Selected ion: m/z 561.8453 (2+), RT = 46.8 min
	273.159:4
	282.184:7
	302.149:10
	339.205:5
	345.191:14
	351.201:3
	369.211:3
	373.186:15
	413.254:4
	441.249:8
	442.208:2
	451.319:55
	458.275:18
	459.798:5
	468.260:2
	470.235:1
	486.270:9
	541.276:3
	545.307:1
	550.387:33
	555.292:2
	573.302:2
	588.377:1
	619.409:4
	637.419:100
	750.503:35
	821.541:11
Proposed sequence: FGPALSVK[+304.2071] (0.99)
Modifications: a TMTpro tag on K8
Elemental formula: C47[13C]7H88N10[15N]2O13
Error: -0.8 ppm
Share of listed intensity explained: 91%
Precursor neutral mass: 1121.676 Da
Stretches of unproven order: F1-G2
Assigned peaks:
m/z 302.149: b3
m/z 339.205: int(GPAL)
m/z 345.191: a4
m/z 369.211: int(PALS)
m/z 373.186: b4
m/z 451.319: y1
m/z 458.275: a5
m/z 459.798: y6^2+
m/z 468.260: b5-18
m/z 486.270: b5
m/z 545.307: a6
m/z 550.387: y2
m/z 555.292: b6-18
m/z 573.302: b6
m/z 619.409: y3-18
m/z 637.419: y3
m/z 750.503: y4
m/z 821.541: y5

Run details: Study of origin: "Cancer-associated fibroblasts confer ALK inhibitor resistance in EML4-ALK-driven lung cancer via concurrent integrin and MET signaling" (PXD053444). Organism: Homo sapiens. Sample details: run type: fraction series; extract: whole proteome (no phospho-enrichment); tmt channels: vehicle (DMSO) or ALK inhibitor (AL1), monoculture or coculture with fibroblasts, 4 replicates each; fraction: 17. The peptides result from digestion with trypsin. The experiment used Q Exactive as its mass spectrometer.